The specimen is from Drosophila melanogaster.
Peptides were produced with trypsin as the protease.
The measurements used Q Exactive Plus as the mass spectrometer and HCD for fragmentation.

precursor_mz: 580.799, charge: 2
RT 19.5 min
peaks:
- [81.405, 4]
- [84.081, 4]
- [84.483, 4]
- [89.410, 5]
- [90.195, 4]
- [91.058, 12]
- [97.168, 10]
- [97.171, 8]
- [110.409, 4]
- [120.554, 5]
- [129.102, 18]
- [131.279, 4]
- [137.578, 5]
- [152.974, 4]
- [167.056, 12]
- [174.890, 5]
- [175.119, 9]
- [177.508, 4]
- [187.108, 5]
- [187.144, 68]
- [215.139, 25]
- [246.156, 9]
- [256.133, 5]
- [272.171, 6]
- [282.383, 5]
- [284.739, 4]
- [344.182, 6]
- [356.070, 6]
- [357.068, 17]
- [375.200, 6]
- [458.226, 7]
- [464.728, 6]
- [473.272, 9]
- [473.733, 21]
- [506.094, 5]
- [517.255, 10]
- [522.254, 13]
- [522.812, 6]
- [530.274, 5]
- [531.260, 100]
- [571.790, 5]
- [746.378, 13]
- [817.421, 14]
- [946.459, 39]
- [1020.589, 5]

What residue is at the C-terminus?
R, that is, arginine.

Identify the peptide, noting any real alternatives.
- TIEANEKEAR: confident, 99%

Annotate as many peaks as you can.
84.081 Imm-K-NH3; 175.119 y1; 187.144 a2; 215.139 b2; 246.156 y2; 344.182 b3; 375.200 y3; 458.226 b8++; 464.728 y8-H2O++; 473.733 y8++; 530.274 y9++; 571.790 parent-H2O++; 746.378 y6; 817.421 y7; 946.459 y8

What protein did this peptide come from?
Pescadillo homolog (CG4364, Q9VL96), residues 595 to 604.

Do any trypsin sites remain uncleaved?
Yes, 1: after K7.

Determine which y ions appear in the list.
y1, y2, y3, y6, y7, y8 and y9.

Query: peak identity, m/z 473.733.
The m/z 473.733 peak is y8++, meaning the last 8 residues (EANEKEAR), charge 2+.